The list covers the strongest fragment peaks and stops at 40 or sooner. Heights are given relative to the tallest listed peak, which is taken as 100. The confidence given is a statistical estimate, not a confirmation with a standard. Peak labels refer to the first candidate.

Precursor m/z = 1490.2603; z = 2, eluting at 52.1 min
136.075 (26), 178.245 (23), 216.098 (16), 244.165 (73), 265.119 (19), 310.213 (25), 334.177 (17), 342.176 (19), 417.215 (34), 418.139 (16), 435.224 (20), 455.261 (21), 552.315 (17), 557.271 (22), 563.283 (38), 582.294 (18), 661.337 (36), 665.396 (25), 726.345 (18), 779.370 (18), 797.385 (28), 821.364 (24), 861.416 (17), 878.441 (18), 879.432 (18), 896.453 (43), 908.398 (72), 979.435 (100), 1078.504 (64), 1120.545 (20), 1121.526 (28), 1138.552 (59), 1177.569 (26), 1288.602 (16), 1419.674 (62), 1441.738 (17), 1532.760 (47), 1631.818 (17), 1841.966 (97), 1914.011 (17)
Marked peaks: y2+ = 244.165, y6+ = 661.337, y7+ = 821.364, y8+ = 908.398, y9+ = 979.435, y10+ = 1078.504, y11+ = 1177.569, y13+ = 1419.674, y14+ = 1532.760, y15+ = 1631.818, y17+ = 1841.966, b3+ = 334.177, b4+ = 435.224, b5+ = 582.294, b7+ = 797.385, b8+ = 896.453, b11+ = 1138.552, y12-NH3+ = 1288.602, b4-H2O+ = 417.215, b7-H2O+ = 779.370, b8-H2O+ = 878.441, b8-NH3+ = 879.432, b11-H2O+ = 1120.545, b11-NH3+ = 1121.526, internal-TN = 216.098, internal-YT = 265.119, internal-PLV = 310.213, internal-NQV = 342.176, internal-VINQ = 455.261, internal-PLVINQ = 665.396, immonium Y = 136.075
Match: AVYTFTNVGNAPLVINQVVASC[Carbamidomethyl]GC[Carbamidomethyl]TVPK (near certain)
Modified residues: carbamidomethylation on C22 and carbamidomethylation on C24; Calculated mass: 2978.4994 Da; Error: +2.2 ppm; Share of listed intensity explained: 86%; Neutral mass: 2978.506 Da

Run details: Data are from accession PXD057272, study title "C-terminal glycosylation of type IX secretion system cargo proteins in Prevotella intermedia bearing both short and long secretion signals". The sample comes from Prevotella intermedia ATCC 25611 = DSM 20706. The study characterises C-terminal glycosylation and signal cleavage of type IX secretion system cargo proteins in Prevotella intermedia, which carry short or long C-terminal signal domains. Membrane and outer membrane vesicle fractions were partially deglycosylated, separated by SDS-PAGE into gel segments and analysed by LC-MS/MS; culture fluid proteins below 10 kDa were analysed to locate cleavage sites. Conditions of this sample: strain: ATCC 25611; medium: brain-heart infusion and tryptic soy broth with hemin, vitamin K and cysteine; time: 24 h growth. Proteins were digested with trypsin. The mass spectrometer used for acquisition was Orbitrap Fusion Lumos.